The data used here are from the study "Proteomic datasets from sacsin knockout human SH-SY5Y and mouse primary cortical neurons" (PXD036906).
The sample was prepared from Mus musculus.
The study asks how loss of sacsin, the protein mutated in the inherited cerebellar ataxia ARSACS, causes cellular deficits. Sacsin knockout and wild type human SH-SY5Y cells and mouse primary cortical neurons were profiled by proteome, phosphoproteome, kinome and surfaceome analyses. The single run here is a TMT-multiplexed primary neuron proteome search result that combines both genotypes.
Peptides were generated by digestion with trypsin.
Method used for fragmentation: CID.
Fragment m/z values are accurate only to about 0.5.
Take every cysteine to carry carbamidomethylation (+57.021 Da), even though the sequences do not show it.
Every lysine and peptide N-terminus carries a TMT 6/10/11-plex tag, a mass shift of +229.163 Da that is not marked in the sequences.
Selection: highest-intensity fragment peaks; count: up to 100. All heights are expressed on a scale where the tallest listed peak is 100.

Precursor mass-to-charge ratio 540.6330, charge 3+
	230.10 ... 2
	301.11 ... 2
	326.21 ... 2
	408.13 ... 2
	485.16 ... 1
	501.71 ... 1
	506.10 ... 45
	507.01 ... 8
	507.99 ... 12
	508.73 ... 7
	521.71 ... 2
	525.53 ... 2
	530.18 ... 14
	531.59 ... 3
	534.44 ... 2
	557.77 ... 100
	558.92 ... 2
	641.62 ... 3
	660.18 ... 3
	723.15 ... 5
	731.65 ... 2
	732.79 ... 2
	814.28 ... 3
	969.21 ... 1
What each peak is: y4 = 506.10; y12++ = 660.18; b1 = 301.11; b4++ = 326.21; b9++ = 557.77; b11++ = 641.62; b12++ = 723.15; y4 13C = 507.01
Top candidate: APPRPGPPDPAYR, 0.99
Modifications: only the fixed ones
Error: -0.7 ppm
Backbone bonds with an ion: 5 of 12
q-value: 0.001
Organism: Mus musculus
Observed mass: 1618.877 Da